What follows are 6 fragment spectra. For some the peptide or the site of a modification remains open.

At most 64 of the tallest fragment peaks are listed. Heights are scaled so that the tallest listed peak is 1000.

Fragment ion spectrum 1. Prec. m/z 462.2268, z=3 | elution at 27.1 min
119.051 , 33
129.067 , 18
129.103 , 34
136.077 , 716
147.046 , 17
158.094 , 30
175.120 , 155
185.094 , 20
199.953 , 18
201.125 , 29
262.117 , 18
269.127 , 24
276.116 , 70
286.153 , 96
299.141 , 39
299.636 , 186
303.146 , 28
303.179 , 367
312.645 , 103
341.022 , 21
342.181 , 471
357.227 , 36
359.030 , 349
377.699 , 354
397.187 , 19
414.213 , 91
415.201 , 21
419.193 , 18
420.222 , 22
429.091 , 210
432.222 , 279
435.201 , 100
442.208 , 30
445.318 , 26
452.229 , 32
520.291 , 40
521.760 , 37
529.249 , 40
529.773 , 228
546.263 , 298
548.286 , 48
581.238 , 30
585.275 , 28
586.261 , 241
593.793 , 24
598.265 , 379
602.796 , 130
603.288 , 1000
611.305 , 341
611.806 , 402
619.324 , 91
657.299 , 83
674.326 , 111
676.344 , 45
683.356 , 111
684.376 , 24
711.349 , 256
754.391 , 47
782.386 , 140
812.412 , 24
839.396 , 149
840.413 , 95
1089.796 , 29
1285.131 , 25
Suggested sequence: YYRDLAGNEQR (prob. 0.99)
Calculated monoisotopic mass: 1383.6531 Da
Interpreted peaks: 175.120 y1; 303.179 y2; 432.222 y3; 546.263 y4; 603.288 y5; 674.326 y6; 529.773 y9++; 611.305 y10++; 598.265 b4; 299.636 b4++; 711.349 b5; 782.386 b6; 158.094 y1-NH3; 286.153 y2-NH3; 414.213 y3-H2O; 585.275 y5-H2O; 586.261 y5-NH3; 657.299 y6-NH3; 602.796 y10-NH3++; 581.238 b4-NH3; 299.141 a2; 683.356 a5; 754.391 a6; 129.067 internal-AG; 435.201 internal-YRD; 548.286 internal-YRDL; 136.077 immonium Y; 611.806 y10++ isotope

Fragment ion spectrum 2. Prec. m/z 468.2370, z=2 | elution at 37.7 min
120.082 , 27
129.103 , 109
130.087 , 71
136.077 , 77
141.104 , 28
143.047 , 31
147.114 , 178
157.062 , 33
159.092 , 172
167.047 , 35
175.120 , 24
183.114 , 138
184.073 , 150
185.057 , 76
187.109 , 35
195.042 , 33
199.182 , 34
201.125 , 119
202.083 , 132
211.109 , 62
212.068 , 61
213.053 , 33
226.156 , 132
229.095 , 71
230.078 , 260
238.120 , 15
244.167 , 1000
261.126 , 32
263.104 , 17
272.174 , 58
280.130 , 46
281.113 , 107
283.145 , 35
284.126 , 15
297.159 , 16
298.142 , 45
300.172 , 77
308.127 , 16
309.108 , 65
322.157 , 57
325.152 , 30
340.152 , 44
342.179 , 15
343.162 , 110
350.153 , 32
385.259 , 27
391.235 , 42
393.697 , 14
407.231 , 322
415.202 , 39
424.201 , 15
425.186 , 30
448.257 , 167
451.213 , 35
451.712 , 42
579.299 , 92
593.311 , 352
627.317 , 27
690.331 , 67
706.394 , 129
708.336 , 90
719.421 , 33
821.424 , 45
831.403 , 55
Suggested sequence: NN(deam)IWYPK (prob. 0.80); alternatively N(deam)NIWYPK (prob. 0.20)
The doubt is over which residue is modified.
Interpreted peaks (best match): 147.114 y1; 244.167 y2; 407.231 y3; 593.311 y4; 297.159 y4++; 706.394 y5; 821.424 y6; 230.078 b2; 343.162 b3; 129.103 y1-H2O; 130.087 y1-NH3; 226.156 y2-H2O; 212.068 b2-H2O; 213.053 b2-NH3; 325.152 b3-H2O; 202.083 a2; 261.126 internal-YP; 300.172 internal-IW; 322.157 internal-WY-CO; 350.153 internal-WY; 415.202 internal-N(deam)IW; 136.077 immonium Y; 159.092 immonium W

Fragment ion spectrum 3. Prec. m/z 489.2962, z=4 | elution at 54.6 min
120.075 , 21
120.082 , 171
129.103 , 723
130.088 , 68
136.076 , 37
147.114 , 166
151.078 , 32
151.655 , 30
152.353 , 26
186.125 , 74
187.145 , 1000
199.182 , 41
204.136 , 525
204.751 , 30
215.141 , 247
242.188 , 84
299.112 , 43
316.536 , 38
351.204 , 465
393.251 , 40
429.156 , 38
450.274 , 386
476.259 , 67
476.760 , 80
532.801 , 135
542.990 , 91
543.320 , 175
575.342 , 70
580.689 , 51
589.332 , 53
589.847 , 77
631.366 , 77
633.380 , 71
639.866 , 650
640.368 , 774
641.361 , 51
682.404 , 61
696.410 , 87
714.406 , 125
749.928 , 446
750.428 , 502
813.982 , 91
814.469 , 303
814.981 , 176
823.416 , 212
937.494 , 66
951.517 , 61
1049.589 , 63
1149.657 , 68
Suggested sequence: TLIKAYGIRFDIIVFGK (prob. 0.99)
Calculated monoisotopic mass: 1953.1452 Da
Interpreted peaks: 147.114 y1; 204.136 y2; 351.204 y3; 450.274 y4; 714.406 y12++; 749.928 y13++; 813.982 y14++; 542.990 y14+++; 580.689 y15+++; 215.141 b2; 639.866 b11++; 696.410 b12++; 129.103 y1-H2O; 130.088 y1-NH3; 186.125 y2-H2O; 631.366 b11-NH3++; 187.145 a2; 242.188 internal-IK; 120.082 immonium F; 136.076 immonium Y; 543.320 y14+++ isotope; 640.368 b11++ isotope; 750.428 y13++ isotope

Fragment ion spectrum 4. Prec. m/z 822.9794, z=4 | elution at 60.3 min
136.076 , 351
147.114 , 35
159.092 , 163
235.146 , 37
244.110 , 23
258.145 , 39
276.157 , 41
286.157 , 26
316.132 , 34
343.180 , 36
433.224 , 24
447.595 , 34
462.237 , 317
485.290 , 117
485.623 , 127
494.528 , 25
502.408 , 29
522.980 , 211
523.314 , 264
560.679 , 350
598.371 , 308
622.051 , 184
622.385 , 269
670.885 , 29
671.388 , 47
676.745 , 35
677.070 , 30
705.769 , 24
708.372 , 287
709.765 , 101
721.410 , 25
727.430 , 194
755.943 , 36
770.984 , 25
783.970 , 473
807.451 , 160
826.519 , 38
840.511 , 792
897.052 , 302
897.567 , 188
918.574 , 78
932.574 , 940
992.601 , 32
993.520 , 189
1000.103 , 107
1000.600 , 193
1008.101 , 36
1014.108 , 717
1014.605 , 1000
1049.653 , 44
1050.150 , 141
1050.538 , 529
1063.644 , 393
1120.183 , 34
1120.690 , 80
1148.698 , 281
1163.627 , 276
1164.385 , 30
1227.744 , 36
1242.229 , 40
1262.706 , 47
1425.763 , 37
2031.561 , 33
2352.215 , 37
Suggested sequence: SRKVGLMNRAVQLLILAYVIGWVFVWEK (prob. 0.99)
Calculated monoisotopic mass: 3287.8733 Da
Interpreted peaks: 147.114 y1; 276.157 y2; 462.237 y3; 708.372 y5; 807.451 y6; 993.520 y7; 1050.538 y8; 1163.627 y9; 1262.706 y10; 1425.763 y11; 670.885 b12++; 447.595 b12+++; 727.430 b13++; 485.290 b13+++; 783.970 b14++; 522.980 b14+++; 840.511 b15++; 560.679 b15+++; 897.052 b16++; 598.371 b16+++; 932.574 b17++; 622.051 b17+++; 1014.108 b18++; 1063.644 b19++; 1120.183 b20++; 1148.698 b21++; 258.145 y2-H2O; 244.110 internal-GW; 286.157 internal-WV; 316.132 internal-WE; 343.180 internal-GWV; 433.224 internal-WVF; 136.076 immonium Y; 159.092 immonium W; 485.623 b13+++ isotope; 523.314 b14+++ isotope; 622.385 b17+++ isotope; 1014.605 b18++ isotope; 1120.690 b20++ isotope

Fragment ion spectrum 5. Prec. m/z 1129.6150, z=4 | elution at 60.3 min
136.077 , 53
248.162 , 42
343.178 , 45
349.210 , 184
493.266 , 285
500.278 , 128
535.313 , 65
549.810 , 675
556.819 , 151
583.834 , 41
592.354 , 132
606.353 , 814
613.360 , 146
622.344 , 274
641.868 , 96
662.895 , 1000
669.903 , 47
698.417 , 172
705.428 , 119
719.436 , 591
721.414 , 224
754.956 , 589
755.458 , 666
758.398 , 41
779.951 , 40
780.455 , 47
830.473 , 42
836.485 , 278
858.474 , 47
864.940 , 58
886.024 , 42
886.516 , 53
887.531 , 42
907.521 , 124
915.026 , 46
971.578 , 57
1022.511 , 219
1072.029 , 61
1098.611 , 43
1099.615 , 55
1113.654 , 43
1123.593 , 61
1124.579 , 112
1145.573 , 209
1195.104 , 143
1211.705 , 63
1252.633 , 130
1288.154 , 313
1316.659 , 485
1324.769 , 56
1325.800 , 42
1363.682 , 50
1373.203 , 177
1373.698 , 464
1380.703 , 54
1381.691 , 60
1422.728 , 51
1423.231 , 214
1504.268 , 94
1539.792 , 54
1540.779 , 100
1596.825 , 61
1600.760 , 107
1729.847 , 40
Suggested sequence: VGLM(ox)NRAVQLLILAYVIGWVFVWEKGYQETDSVVSSVTTK (prob. 0.99)
Calculated monoisotopic mass: 4514.3923 Da
Interpreted peaks: 248.162 y2; 349.210 y3; 535.313 y5; 622.344 y6; 721.414 y7; 907.521 y9; 1123.593 y11; 1252.633 y12; 1380.703 y13; 1600.760 y15; 864.940 y16++; 1022.511 y18++; 1072.029 y19++; 1145.573 y20++; 1195.104 y21++; 1288.154 y22++; 1316.659 y23++; 1373.203 y24++; 1422.728 y25++; 1504.268 y26++; 1539.792 y27++; 758.398 b7; 493.266 b9++; 1098.611 b10; 549.810 b10++; 1211.705 b11; 606.353 b11++; 1324.769 b12; 662.895 b12++; 719.436 b13++; 754.956 b14++; 836.485 b15++; 886.024 b16++; 1113.654 b20++; 1363.682 y13-NH3; 343.178 internal-GWV; 136.077 immonium Y; 755.458 b14++ isotope; 1099.615 b10 isotope; 1373.698 y24++ isotope

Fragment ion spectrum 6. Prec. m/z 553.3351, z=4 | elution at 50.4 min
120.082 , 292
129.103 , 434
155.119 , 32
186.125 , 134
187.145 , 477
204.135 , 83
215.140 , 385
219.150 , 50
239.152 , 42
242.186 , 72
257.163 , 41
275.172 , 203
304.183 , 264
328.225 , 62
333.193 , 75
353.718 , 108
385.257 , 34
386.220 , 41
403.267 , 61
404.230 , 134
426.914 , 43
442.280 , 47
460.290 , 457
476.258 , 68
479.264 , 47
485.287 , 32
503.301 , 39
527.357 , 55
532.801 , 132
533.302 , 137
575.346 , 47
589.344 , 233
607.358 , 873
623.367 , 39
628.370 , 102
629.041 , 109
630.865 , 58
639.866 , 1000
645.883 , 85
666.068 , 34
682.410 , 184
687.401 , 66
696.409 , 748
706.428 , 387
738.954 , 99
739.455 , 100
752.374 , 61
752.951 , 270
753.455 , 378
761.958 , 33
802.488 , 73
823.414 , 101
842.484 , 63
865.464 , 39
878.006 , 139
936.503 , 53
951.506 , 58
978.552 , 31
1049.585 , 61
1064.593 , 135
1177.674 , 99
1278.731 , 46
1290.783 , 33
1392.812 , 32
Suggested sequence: TLIKAYGIRFDIIVFGKAGK (prob. 0.99)
Calculated monoisotopic mass: 2209.2987 Da
Interpreted peaks: 204.135 y2; 275.172 y3; 403.267 y4; 460.290 y5; 607.358 y6; 304.183 y6++; 706.428 y7; 353.718 y7++; 842.484 y15++; 878.006 y16++; 628.370 y17+++; 666.068 y18+++; 215.140 b2; 328.225 b3; 527.357 b5; 1278.731 b11; 639.866 b11++; 426.914 b11+++; 696.409 b12++; 752.951 b13++; 802.488 b14++; 129.103 y1-H2O; 186.125 y2-H2O; 257.163 y3-H2O; 385.257 y4-H2O; 1177.674 y11-NH3; 630.865 b11-H2O++; 687.401 b12-H2O++; 187.145 a2; 242.186 internal-IK; 333.193 internal-FGK; 404.230 internal-FGKA; 120.082 immonium F; 753.455 b13++ isotope

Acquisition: Species: Homo sapiens. Digestion was done with trypsin. Fragmentation technique: HCD.